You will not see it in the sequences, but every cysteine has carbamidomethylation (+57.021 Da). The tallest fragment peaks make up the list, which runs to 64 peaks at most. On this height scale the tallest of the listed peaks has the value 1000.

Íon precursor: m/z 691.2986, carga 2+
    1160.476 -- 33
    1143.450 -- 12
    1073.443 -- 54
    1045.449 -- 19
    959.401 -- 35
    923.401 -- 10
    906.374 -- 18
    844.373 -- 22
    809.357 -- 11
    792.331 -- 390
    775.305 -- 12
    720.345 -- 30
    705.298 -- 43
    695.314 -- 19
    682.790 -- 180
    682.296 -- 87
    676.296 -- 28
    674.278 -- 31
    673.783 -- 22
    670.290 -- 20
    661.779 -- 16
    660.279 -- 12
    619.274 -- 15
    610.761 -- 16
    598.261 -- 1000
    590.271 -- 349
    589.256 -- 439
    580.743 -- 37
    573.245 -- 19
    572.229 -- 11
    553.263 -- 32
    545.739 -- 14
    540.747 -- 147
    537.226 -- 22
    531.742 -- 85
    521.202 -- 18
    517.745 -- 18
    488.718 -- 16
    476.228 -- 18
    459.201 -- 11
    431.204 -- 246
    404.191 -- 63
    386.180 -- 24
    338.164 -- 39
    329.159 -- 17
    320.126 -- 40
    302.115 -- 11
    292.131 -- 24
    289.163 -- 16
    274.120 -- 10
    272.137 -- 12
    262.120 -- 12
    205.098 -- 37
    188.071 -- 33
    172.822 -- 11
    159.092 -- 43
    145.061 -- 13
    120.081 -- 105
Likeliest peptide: SGFNDRDNRDW
ID confidence: 99%
PTMs: none
Protein: Uromodulin (UMOD, P07911)
Protein positions: 367-377
Organism: Homo sapiens
Specificity: one end was not made by the enzyme
Stretches of unproven order: S1-G2
Matched peaks:
    1160.476 -- 33 (b10-17)
    1143.450 -- 12 (?)
    1073.443 -- 54 (y8-17)
    1045.449 -- 19 (b9-17)
    959.401 -- 35 (y7-17)
    923.401 -- 10 (?)
    906.374 -- 18 (b8)
    844.373 -- 22 (y6-17)
    809.357 -- 11 (?)
    792.331 -- 390 (b7)
    775.305 -- 12 (b7-17)
    720.345 -- 30 (?)
    705.298 -- 43 (y5)
    695.314 -- 19 (?)
    682.790 -- 180 (precursor-17(2+))
    682.296 -- 87 (precursor-18(2+))
    676.296 -- 28 (?)
    674.278 -- 31 (?)
    673.783 -- 22 (?)
    670.290 -- 20 (?)
    661.779 -- 16 (?)
    660.279 -- 12 (b6-17)
    619.274 -- 15 (y9(2+))
    610.761 -- 16 (y9-17(2+))
    598.261 -- 1000 (?)
    590.271 -- 349 (y4)
    589.256 -- 439 (b10(2+))
    580.743 -- 37 (b10-17(2+))
    573.245 -- 19 (y4-17)
    572.229 -- 11 (?)
    553.263 -- 32 (?)
    545.739 -- 14 (y8(2+))
    540.747 -- 147 (?)
    537.226 -- 22 (y8-17(2+))
    531.742 -- 85 (b9(2+))
    521.202 -- 18 (b5)
    517.745 -- 18 (?)
    488.718 -- 16 (y7(2+))
    476.228 -- 18 (y3)
    459.201 -- 11 (y3-17)
    431.204 -- 246 (y6(2+))
    404.191 -- 63 (?)
    386.180 -- 24 (internal NDR)
    338.164 -- 39 (?)
    329.159 -- 17 (?)
    320.126 -- 40 (y2)
    302.115 -- 11 (y2-18)
    292.131 -- 24 (b3)
    289.163 -- 16 (?)
    274.120 -- 10 (b3-18)
    272.137 -- 12 (internal DR)
    262.120 -- 12 (internal FN)
    205.098 -- 37 (y1)
    188.071 -- 33 (?)
    172.822 -- 11 (?)
    159.092 -- 43 (imm. W)
    145.061 -- 13 (b2)
    120.081 -- 105 (imm. F)

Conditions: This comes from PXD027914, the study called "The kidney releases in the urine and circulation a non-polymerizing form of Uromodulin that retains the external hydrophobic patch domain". Derived from Homo sapiens. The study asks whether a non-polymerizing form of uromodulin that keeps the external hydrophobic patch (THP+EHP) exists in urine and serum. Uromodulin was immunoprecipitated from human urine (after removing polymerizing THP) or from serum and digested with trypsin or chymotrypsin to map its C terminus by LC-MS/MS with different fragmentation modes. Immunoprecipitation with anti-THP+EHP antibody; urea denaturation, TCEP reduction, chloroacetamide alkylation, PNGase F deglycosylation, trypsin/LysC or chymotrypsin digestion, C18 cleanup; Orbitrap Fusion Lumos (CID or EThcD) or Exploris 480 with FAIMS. Experimental condition: method: Orbitrap Fusion Lumos, chymotrypsin digest, EThcD. Peptides were generated by digestion with chymotrypsin. Fragmentation type: HCD.